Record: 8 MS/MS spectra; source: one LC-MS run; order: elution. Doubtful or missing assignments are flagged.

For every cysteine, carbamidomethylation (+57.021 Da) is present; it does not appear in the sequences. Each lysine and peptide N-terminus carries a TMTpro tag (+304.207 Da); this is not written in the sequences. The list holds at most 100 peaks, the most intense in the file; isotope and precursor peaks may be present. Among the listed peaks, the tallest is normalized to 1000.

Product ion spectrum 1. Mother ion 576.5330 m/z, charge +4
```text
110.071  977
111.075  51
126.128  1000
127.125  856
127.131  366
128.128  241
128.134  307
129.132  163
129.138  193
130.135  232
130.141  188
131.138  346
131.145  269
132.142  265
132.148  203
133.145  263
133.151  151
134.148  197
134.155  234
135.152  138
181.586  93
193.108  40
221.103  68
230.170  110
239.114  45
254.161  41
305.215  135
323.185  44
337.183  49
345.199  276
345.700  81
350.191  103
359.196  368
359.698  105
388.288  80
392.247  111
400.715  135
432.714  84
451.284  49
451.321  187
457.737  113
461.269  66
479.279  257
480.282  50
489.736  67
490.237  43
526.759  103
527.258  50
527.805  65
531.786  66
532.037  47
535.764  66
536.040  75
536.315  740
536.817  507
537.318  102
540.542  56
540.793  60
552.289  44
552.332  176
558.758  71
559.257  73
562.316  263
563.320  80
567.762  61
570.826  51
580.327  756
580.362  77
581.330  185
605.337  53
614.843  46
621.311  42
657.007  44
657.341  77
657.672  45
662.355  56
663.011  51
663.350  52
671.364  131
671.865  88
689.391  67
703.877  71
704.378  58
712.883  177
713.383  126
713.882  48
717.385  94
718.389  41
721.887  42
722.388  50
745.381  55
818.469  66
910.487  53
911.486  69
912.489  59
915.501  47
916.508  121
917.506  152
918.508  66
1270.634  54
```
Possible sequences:
  SSTHM[+15.9949]NSS[+79.9663]PRTHEK | confident
Elemental formula: C79[13C]14H154N25[15N]4O34PS | Error: +0.3 ppm | Protein: Uncharacterized protein (PF3D7_1241200, Q8I517) | Protein's organism: Plasmodium falciparum
What each peak is:
- y1, 451.321
- y2, 580.362
- y4, 818.469
- y6++, 536.315
- b1, 392.247
- b2, 479.279
- b3, 580.327
- b4, 717.385
- b4++, 359.196
- b5++, 432.714
- b6++, 489.736
- y6-NH3++, 527.805
- y7-H3PO4++, 570.826
- y9-H3PO4++, 671.364
- b2-H2O, 461.269
- b3-H2O, 562.316
- b4-H2O++, 350.191
- b8-H3PO4++, 567.762
- a2, 451.284
- a3, 552.332
- a4, 689.391
- int. TH-H2O, 221.103
- int. TH, 239.114
- int. PR, 254.161
- int. PRTHE, 621.311
- immonium H, 110.071
- whole tag, 305.215
- reporter ion, 126.128
- reporter ion, 127.125
- reporter ion, 127.131
- reporter ion, 128.128
- reporter ion, 128.134
- reporter ion, 129.132
- reporter ion, 129.138
- reporter ion, 130.135
- reporter ion, 130.141
- reporter ion, 131.138
- reporter ion, 131.145
- reporter ion, 132.142
- reporter ion, 132.148
- reporter ion, 133.145
- reporter ion, 133.151
- reporter ion, 134.148
- reporter ion, 134.155
- reporter ion, 135.152
- immonium H 13C, 111.075
- b4++ 13C, 359.698
- b2 13C, 480.282
- b6++ 13C, 490.237
- y6++ 13C, 536.817
- y6++ 13C2, 537.318
- b3-H2O 13C, 563.320
- b3 13C, 581.330
- y9-H3PO4++ 13C, 671.865
- b4 13C, 718.389

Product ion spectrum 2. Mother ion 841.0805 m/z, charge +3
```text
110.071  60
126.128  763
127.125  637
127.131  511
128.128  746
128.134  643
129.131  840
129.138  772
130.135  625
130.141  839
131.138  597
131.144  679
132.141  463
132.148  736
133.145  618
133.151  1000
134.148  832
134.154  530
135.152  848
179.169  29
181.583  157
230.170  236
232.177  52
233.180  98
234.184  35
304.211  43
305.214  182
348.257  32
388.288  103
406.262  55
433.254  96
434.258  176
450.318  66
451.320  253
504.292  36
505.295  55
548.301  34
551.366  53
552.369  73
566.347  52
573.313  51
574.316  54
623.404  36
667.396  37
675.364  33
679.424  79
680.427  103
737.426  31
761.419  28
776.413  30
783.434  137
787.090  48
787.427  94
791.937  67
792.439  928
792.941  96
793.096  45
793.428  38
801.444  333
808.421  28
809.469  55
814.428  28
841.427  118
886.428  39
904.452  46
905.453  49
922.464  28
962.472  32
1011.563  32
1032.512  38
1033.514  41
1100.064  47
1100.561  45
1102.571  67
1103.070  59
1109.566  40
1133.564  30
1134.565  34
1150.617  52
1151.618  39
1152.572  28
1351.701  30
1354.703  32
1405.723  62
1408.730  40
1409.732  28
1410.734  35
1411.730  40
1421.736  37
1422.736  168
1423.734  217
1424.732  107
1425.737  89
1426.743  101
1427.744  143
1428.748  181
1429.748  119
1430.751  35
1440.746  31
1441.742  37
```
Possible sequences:
  ENGM[+15.9949]T[+79.9663]DKESGTTDK | probable
Elemental formula: C82[13C]21H173N20[15N]6O41PS | Error: -1.6 ppm | Protein: Uncharacterized protein (PF3D7_1221900, Q8I5J4) | Protein's organism: Plasmodium falciparum
What each peak is:
- y1, 451.320
- y2, 566.347
- y3, 667.396
- y8++, 737.426
- b1, 434.258
- b2, 548.301
- a1, 406.262
- prec-H3PO4+++, 808.421
- whole tag, 305.214
- reporter ion, 126.128
- reporter ion, 127.125
- reporter ion, 127.131
- reporter ion, 128.128
- reporter ion, 128.134
- reporter ion, 129.131
- reporter ion, 129.138
- reporter ion, 130.135
- reporter ion, 130.141
- reporter ion, 131.138
- reporter ion, 131.144
- reporter ion, 132.141
- reporter ion, 132.148
- reporter ion, 133.145
- reporter ion, 133.151
- reporter ion, 134.148
- reporter ion, 134.154
- reporter ion, 135.152

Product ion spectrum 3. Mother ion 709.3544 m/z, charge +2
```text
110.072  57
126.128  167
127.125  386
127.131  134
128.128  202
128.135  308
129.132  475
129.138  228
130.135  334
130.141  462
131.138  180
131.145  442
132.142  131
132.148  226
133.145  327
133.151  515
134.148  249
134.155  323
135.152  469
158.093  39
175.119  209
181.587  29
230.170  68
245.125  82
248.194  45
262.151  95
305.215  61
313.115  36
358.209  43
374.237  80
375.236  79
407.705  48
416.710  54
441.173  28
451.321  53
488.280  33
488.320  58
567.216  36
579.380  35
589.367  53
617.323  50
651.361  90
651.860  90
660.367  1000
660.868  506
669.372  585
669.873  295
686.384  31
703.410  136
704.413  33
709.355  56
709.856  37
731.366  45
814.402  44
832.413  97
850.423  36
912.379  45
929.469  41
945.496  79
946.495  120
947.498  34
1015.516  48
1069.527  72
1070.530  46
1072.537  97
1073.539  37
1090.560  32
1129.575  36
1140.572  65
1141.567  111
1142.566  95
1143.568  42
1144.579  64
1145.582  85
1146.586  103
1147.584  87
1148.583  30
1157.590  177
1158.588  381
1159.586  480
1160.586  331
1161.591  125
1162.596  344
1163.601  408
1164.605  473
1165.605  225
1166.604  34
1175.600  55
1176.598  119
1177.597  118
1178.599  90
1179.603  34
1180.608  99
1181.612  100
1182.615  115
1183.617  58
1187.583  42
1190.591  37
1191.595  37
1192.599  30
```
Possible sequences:
  S[+79.9663]NENTIISR | confident
Elemental formula: C49[13C]7H98N15[15N]2O23P | Error: +0.6 ppm | Protein: P-type Ca(2+) transporter (PF3D7_0106300, Q76NN8) | Protein's organism: Plasmodium falciparum
What each peak is:
- y1, 175.119
- y2, 262.151
- y3, 375.236
- y4, 488.320
- y5, 589.367
- y6, 703.410
- y8, 946.495
- y1-NH3, 158.093
- y2-NH3, 245.125
- y3-NH3, 358.209
- y6-NH3, 686.384
- y8-NH3, 929.469
- b2-H3PO4, 488.280
- b3-H3PO4, 617.323
- b4-H3PO4, 731.366
- b5-H3PO4, 832.413
- b5-H2O, 912.379
- b6-H3PO4, 945.496
- prec-H3PO4++, 660.367
- prec++, 709.355
- whole tag, 305.215
- reporter ion, 126.128
- reporter ion, 127.125
- reporter ion, 127.131
- reporter ion, 128.128
- reporter ion, 128.135
- reporter ion, 129.132
- reporter ion, 129.138
- reporter ion, 130.135
- reporter ion, 130.141
- reporter ion, 131.138
- reporter ion, 131.145
- reporter ion, 132.142
- reporter ion, 132.148
- reporter ion, 133.145
- reporter ion, 133.151
- reporter ion, 134.148
- reporter ion, 134.155
- reporter ion, 135.152
- prec-H3PO4++ 13C, 660.868
- y6 13C, 704.413
- prec++ 13C, 709.856
- y8 13C, 947.498

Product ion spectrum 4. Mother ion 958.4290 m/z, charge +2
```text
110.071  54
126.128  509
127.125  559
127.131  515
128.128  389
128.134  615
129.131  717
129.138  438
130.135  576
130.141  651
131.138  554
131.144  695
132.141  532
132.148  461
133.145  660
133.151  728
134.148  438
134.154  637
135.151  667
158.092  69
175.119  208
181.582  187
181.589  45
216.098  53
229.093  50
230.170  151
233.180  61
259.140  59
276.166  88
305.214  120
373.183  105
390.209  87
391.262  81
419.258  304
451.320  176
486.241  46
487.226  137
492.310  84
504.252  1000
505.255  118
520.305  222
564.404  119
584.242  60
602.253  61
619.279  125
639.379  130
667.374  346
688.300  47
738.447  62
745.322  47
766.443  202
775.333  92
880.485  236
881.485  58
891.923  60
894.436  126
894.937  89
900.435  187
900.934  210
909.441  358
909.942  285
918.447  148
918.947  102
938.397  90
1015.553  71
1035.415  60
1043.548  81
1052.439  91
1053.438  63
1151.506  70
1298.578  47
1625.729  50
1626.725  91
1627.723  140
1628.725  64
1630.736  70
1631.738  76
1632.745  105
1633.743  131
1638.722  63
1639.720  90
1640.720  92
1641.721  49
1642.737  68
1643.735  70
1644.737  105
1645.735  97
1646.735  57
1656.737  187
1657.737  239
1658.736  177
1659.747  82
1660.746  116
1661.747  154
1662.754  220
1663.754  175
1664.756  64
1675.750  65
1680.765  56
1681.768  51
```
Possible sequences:
  NTFVNYSS[+79.9663]DNNTR | probable
  NTFVNYS[+79.9663]SDNNTR | unlikely
The site of the modification is ambiguous.
Elemental formula: C71[13C]7H120N21[15N]2O31P | Error: +0.0 ppm | Protein: Chloroquine resistance marker protein (PF3D7_1343800, C0H5G6) | Protein's organism: Plasmodium falciparum
What each peak is (first sequence):
- y1, 175.119
- y2, 276.166
- y3, 390.209
- y4, 504.252
- y5, 619.279
- b1, 419.258
- b2, 520.305
- b3, 667.374
- b4, 766.443
- b5, 880.485
- b6, 1043.548
- y1-NH3, 158.092
- y2-NH3, 259.140
- y3-NH3, 373.183
- y4-H2O, 486.241
- y4-NH3, 487.226
- y5-NH3, 602.253
- y6-H3PO4, 688.300
- y7-H3PO4, 775.333
- y8-H3PO4, 938.397
- y9-H3PO4, 1052.439
- y10-H3PO4, 1151.506
- y11-H3PO4, 1298.578
- a1, 391.262
- a2, 492.310
- a3, 639.379
- a4, 738.447
- a6, 1015.553
- prec-H3PO4++, 909.441
- int. NT, 216.098
- int. NN, 229.093
- whole tag, 305.214
- reporter ion, 126.128
- reporter ion, 127.125
- reporter ion, 127.131
- reporter ion, 128.128
- reporter ion, 128.134
- reporter ion, 129.131
- reporter ion, 129.138
- reporter ion, 130.135
- reporter ion, 130.141
- reporter ion, 131.138
- reporter ion, 131.144
- reporter ion, 132.141
- reporter ion, 132.148
- reporter ion, 133.145
- reporter ion, 133.151
- reporter ion, 134.148
- reporter ion, 134.154
- reporter ion, 135.151
- y4 13C, 505.255
- b5 13C, 881.485
- prec-H3PO4++ 13C, 909.942
- y9-H3PO4 13C, 1053.438

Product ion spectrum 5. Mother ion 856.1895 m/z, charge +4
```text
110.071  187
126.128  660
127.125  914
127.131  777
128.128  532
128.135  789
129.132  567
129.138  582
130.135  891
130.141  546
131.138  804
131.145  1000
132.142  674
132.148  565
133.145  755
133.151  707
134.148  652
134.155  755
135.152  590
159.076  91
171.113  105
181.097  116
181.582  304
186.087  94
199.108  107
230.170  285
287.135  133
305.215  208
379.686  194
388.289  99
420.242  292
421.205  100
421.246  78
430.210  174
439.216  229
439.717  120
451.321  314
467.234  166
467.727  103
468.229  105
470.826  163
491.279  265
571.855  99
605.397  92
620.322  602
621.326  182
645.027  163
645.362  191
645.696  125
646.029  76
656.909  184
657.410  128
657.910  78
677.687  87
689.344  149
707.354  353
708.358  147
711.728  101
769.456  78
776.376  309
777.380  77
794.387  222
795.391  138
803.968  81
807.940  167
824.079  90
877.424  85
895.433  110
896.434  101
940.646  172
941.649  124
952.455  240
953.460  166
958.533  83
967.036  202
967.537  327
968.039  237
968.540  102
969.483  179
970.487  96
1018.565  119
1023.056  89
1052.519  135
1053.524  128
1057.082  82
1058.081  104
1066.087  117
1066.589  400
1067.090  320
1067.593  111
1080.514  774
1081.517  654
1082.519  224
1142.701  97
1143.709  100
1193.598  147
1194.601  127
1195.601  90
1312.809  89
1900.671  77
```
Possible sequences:
  DAESSTGQIPTPTES[+79.9663]SHGISDGKK | possible
  DAESSTGQIPTPTESS[+79.9663]HGISDGKK | possible
The site of the modification is ambiguous.
Protein: Early transcribed membrane protein 10.2 (PF3D7_1033200, Q8IJ76) | Protein's organism: Plasmodium falciparum
What each peak is (first sequence):
- y1, 451.321
- y3, 940.646
- y3++, 470.826
- y5, 1142.701
- y5++, 571.855
- y7, 1312.809
- y7++, 656.909
- y13+++, 677.687
- b1, 420.242
- b2, 491.279
- b3, 620.322
- b4, 707.354
- b5, 794.387
- b6, 895.433
- b7, 952.455
- b8, 1080.514
- b9, 1193.598
- y13-H3PO4++, 967.036
- y15-H3PO4++, 1066.087
- b4-H2O, 689.344
- b5-H2O, 776.376
- b6-H2O, 877.424
- a8, 1052.519
- int. TG, 159.076
- int. GI, 171.113
- int. PT-H2O, 181.097
- int. GQ, 186.087
- int. PT, 199.108
- int. TGQ, 287.135
- immonium H, 110.071
- whole tag, 305.215
- reporter ion, 126.128
- reporter ion, 127.125
- reporter ion, 127.131
- reporter ion, 128.128
- reporter ion, 128.135
- reporter ion, 129.132
- reporter ion, 129.138
- reporter ion, 130.135
- reporter ion, 130.141
- reporter ion, 131.138
- reporter ion, 131.145
- reporter ion, 132.142
- reporter ion, 132.148
- reporter ion, 133.145
- reporter ion, 133.151
- reporter ion, 134.148
- reporter ion, 134.155
- reporter ion, 135.152
- b1 13C, 421.246
- b3 13C, 621.326
- y7++ 13C, 657.410
- y7++ 13C2, 657.910
- b4 13C, 708.358
- b5-H2O 13C, 777.380
- b5 13C, 795.391
- b6 13C, 896.434
- y3 13C, 941.649
- b7 13C, 953.460
- y13-H3PO4++ 13C, 967.537
- y13-H3PO4++ 13C2, 968.039
- y13-H3PO4++ 13C3, 968.540
- a8 13C, 1053.524
- b8 13C, 1081.517
- b8 13C2, 1082.519
- y5 13C, 1143.709
- b9 13C, 1194.601
- b9 13C2, 1195.601

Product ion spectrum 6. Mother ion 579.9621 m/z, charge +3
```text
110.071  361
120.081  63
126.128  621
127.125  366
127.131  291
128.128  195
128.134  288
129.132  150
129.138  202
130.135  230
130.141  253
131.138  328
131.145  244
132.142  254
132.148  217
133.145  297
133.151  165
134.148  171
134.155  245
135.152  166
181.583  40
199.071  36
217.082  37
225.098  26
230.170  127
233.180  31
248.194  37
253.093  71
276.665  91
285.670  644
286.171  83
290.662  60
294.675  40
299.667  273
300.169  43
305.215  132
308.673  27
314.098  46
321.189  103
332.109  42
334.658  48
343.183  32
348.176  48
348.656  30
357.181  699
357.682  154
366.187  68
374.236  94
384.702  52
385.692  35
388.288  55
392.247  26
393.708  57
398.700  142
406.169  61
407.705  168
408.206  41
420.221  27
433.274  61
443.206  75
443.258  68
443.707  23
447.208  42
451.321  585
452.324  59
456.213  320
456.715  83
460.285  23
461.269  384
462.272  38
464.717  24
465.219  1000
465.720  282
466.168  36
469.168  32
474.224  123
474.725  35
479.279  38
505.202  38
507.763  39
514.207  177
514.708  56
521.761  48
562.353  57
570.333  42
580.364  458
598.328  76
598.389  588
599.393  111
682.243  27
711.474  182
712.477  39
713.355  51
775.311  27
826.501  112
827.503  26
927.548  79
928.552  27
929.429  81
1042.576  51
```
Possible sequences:
  SS[+79.9663]HDTDLFK | possible
  S[+79.9663]SHDTDLFK | unlikely
The site of the modification is ambiguous.
Protein: ATPase AAA-type core domain-containing protein (PF3D7_0313400, O77339) | Protein's organism: Plasmodium falciparum
What each peak is (first sequence):
- y1, 451.321
- y2, 598.389
- y3, 711.474
- y4, 826.501
- y5, 927.548
- y6, 1042.576
- b1, 392.247
- b3++, 348.656
- b4++, 406.169
- b6++, 514.207
- b2-H3PO4, 461.269
- b3-H3PO4, 598.328
- b3-H3PO4++, 299.667
- b4-H3PO4, 713.355
- b4-H3PO4++, 357.181
- b5-H3PO4++, 407.705
- b6-H3PO4, 929.429
- b6-H3PO4++, 465.219
- b6-H2O++, 505.202
- b7-H3PO4++, 521.761
- int. DT-H2O, 199.071
- int. DT, 217.082
- int. HD-CO, 225.098
- int. HD, 253.093
- int. DTD-H2O, 314.098
- int. DTD, 332.109
- int. HDTD, 469.168
- immonium H, 110.071
- immonium F, 120.081
- whole tag, 305.215
- reporter ion, 126.128
- reporter ion, 127.125
- reporter ion, 127.131
- reporter ion, 128.128
- reporter ion, 128.134
- reporter ion, 129.132
- reporter ion, 129.138
- reporter ion, 130.135
- reporter ion, 130.141
- reporter ion, 131.138
- reporter ion, 131.145
- reporter ion, 132.142
- reporter ion, 132.148
- reporter ion, 133.145
- reporter ion, 133.151
- reporter ion, 134.148
- reporter ion, 134.155
- reporter ion, 135.152
- b3-H3PO4++ 13C, 300.169
- b4-H3PO4++ 13C, 357.682
- b5-H3PO4++ 13C, 408.206
- y1 13C, 452.324
- b2-H3PO4 13C, 462.272
- b6-H3PO4++ 13C, 465.720
- b6++ 13C, 514.708
- y2 13C, 599.393
- y3 13C, 712.477
- y4 13C, 827.503
- y5 13C, 928.552

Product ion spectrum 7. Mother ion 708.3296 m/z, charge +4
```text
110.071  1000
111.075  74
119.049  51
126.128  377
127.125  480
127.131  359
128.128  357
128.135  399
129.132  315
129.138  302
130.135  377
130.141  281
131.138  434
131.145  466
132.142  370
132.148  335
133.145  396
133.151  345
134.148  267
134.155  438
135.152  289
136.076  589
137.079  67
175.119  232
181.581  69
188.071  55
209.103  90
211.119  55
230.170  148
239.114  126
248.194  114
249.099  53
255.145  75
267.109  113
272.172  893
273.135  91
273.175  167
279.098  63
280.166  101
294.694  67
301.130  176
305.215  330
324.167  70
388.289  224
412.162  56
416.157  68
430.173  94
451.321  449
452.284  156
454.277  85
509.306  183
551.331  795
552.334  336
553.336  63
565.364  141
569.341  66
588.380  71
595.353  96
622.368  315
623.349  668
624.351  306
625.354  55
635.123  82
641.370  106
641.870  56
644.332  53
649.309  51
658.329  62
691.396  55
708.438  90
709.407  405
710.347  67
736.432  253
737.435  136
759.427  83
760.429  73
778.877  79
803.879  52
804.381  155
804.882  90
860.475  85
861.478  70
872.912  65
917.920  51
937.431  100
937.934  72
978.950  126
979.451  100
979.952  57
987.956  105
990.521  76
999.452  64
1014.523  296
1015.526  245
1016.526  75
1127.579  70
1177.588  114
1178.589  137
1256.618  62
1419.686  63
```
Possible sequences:
  FGNIYDYHYEHETHAPLS[+79.9663]PR | confident
Elemental formula: C120[13C]7H178N31[15N]2O39P | Error: +0.7 ppm | Protein: Gamete antigen 27/25 (PF3D7_1302100, Q8IEU2) | Protein's organism: Plasmodium falciparum
What each peak is:
- y1, 175.119
- y2, 272.172
- y5, 649.309
- b1, 452.284
- b2, 509.306
- b3, 623.349
- b4, 736.432
- b6, 1014.523
- b7, 1177.588
- b10++, 803.879
- y2-NH3, 255.145
- y4-H3PO4, 454.277
- y5-H3PO4, 551.331
- y6-H3PO4, 622.368
- y7-H3PO4, 759.427
- y8-H3PO4, 860.475
- b13-NH3++, 978.950
- a3, 595.353
- a4, 708.438
- int. HA, 209.103
- int. TH-CO, 211.119
- int. TH, 239.114
- int. EH-H2O, 249.099
- int. EH, 267.109
- int. YH-CO, 273.135
- int. YD, 279.098
- int. YH, 301.130
- int. HYE-H2O, 412.162
- int. DYH, 416.157
- int. HYE, 430.173
- immonium H, 110.071
- immonium Y, 136.076
- whole tag, 305.215
- reporter ion, 126.128
- reporter ion, 127.125
- reporter ion, 127.131
- reporter ion, 128.128
- reporter ion, 128.135
- reporter ion, 129.132
- reporter ion, 129.138
- reporter ion, 130.135
- reporter ion, 130.141
- reporter ion, 131.138
- reporter ion, 131.145
- reporter ion, 132.142
- reporter ion, 132.148
- reporter ion, 133.145
- reporter ion, 133.151
- reporter ion, 134.148
- reporter ion, 134.155
- reporter ion, 135.152
- immonium H 13C, 111.075
- immonium Y 13C, 137.079
- y2 13C, 273.175
- y5-H3PO4 13C, 552.334
- y5-H3PO4 13C2, 553.336
- b3 13C, 624.351
- b3 13C2, 625.354
- b4 13C, 737.435
- y7-H3PO4 13C, 760.429
- y8-H3PO4 13C, 861.478
- b13-NH3++ 13C, 979.451
- b13-NH3++ 13C2, 979.952
- b6 13C, 1015.526
- b6 13C2, 1016.526
- b7 13C, 1178.589

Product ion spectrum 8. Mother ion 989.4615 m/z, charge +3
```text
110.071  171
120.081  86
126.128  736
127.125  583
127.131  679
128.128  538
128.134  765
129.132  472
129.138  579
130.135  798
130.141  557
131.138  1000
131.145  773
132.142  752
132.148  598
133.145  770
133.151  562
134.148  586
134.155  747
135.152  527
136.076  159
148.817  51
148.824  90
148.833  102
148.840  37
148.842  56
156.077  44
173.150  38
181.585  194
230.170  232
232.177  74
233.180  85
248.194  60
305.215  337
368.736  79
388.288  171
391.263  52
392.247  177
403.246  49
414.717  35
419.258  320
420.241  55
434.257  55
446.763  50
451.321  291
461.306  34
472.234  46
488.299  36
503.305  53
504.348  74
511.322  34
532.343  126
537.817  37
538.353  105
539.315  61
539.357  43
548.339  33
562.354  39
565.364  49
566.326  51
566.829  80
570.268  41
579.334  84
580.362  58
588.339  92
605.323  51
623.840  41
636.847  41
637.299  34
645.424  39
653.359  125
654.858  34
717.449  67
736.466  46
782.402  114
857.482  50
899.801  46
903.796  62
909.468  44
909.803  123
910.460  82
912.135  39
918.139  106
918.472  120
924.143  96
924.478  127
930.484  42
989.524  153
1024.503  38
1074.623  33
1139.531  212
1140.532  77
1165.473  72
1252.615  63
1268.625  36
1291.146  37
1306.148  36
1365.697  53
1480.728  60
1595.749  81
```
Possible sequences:
  SFNEQNDILDDTS[+79.9663]LSS[+79.9663]REK | likely
  SFNEQNDILDDT[+79.9663]SLSS[+79.9663]REK | unlikely
  SFNEQNDILDDTS[+79.9663]LS[+79.9663]SREK | unlikely
The site of the modification is ambiguous.
Protein: AP-1 complex subunit gamma, putative (PF3D7_1455500, Q8IKS3) | Protein's organism: Plasmodium falciparum
What each peak is (first sequence):
- y1, 451.321
- y2, 580.362
- y3, 736.466
- y3++, 368.736
- b1, 392.247
- b2, 539.315
- b3, 653.359
- b4, 782.402
- b5, 910.460
- b6, 1024.503
- b7, 1139.531
- b8, 1252.615
- b9, 1365.697
- b10, 1480.728
- b11, 1595.749
- y2-H2O, 562.354
- y4-H3PO4++, 403.246
- y5-H3PO4++, 446.763
- y6-H3PO4++, 503.305
- a2, 511.322
- immonium F, 120.081
- whole tag, 305.215
- reporter ion, 126.128
- reporter ion, 127.125
- reporter ion, 127.131
- reporter ion, 128.128
- reporter ion, 128.134
- reporter ion, 129.132
- reporter ion, 129.138
- reporter ion, 130.135
- reporter ion, 130.141
- reporter ion, 131.138
- reporter ion, 131.145
- reporter ion, 132.142
- reporter ion, 132.148
- reporter ion, 133.145
- reporter ion, 133.151
- reporter ion, 134.148
- reporter ion, 134.155
- reporter ion, 135.152
- b7 13C, 1140.532

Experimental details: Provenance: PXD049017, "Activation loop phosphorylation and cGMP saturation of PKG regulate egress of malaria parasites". The sample was obtained from Plasmodium falciparum 3D7. Saponin-lysed schizonts, urea extraction, LysC/trypsin digestion, TMTpro 18-plex labelling, SMOAC (TiO2 and Fe-NTA) phosphopeptide enrichment, high-pH reversed-phase fractionation; nanoLC on 50 cm EASY-Spray column, Orbitrap DDA with HCD MS2 and SPS MS3. Conditions of this sample: strain: 3D7; material: schizonts; treatment: compound 2 for 2 h then washout for 15 min; extract: phosphopeptides (SMOAC TiO2 and Fe-NTA), high pH reversed-phase fraction; tmt mix: PKG-GFP control, pkg T695A and pkg T695E lines (rapamycin treated), 3 biological x 2 technical replicates; fraction: 4. Digest: trypsin. Acquisition: HCD on Orbitrap Eclipse.